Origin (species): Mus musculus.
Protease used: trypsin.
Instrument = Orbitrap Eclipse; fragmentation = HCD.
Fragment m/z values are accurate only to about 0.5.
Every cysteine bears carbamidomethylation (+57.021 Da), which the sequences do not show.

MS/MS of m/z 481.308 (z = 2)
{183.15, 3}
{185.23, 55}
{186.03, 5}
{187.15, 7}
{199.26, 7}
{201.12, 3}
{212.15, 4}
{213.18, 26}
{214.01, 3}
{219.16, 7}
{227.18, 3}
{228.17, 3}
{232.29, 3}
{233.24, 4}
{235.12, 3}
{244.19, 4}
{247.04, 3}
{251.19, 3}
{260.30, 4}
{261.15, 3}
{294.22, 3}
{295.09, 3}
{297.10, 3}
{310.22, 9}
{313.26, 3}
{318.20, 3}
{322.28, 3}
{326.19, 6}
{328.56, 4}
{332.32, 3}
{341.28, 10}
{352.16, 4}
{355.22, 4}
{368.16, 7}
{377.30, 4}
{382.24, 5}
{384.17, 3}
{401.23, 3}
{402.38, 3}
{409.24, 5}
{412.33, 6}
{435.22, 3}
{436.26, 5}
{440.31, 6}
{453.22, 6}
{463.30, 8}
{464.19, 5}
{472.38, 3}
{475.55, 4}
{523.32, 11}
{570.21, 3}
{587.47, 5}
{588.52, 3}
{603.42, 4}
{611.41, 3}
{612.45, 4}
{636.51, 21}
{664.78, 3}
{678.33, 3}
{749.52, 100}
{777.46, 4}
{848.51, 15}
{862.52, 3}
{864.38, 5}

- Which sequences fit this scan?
  LVLLNVYK [very strong]

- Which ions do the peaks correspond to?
  310.22 y2
409.24 y3
523.32 y4
636.51 y5
749.52 y6
848.51 y7
213.18 b2
326.19 b3
185.23 a2

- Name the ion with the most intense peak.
  The peak at m/z 749.52 is the ion y6, which here means the last 6 residues (LLNVYK), charge 1+.

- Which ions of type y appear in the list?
  y2, y3, y4, y5, y6 and y7.